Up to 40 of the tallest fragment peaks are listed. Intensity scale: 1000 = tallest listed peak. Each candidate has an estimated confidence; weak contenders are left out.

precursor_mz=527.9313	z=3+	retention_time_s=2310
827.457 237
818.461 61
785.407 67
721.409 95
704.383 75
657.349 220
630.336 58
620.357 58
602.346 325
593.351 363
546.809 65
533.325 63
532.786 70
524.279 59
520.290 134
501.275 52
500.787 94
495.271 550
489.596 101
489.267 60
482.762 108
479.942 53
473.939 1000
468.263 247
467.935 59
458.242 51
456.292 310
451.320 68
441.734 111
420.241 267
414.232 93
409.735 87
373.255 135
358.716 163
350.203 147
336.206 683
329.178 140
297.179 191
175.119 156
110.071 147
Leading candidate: [+304.2071]-DLS[+79.9663]PQHM[+15.9949]VVR
P(correct): 0.99
PTMs: a TMTpro tag on the N-terminus, phosphorylation on S3 and oxidation on M7
Monoisotopic mass: 1580.7707 Da
Cleavages seen: 8 of 9
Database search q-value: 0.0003
Protein match: Histidine--tRNA ligase, mitochondrial (HARS2, P49590)
Interpreted peaks: 175.12 (y1) | 373.26 (y3) | 520.29 (y4) | 657.35 (y5) | 329.18 (y5^2) | 785.41 (y6) | 441.73 (y7^2) | 420.24 (b1) | 533.33 (b2) | 456.29 (y4-64) | 593.35 (y5-64) | 297.18 (y5-64^2) | 721.41 (y6-64) | 818.46 (y7-64) | 409.74 (y7-64^2) | 532.79 (y9-98^2) | 602.35 (b3-98) | 827.46 (b5-98) | 482.76 (b6-98^2) | 495.27 (p-98^3) | 110.07 (imm(H))

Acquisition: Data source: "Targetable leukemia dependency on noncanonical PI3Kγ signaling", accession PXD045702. Derived from Homo sapiens. Experimental condition: extract: phosphopeptide enrichment (Fe-NTA). Proteolytic enzyme: trypsin. Instrument = Orbitrap Fusion Lumos; fragmentation = HCD.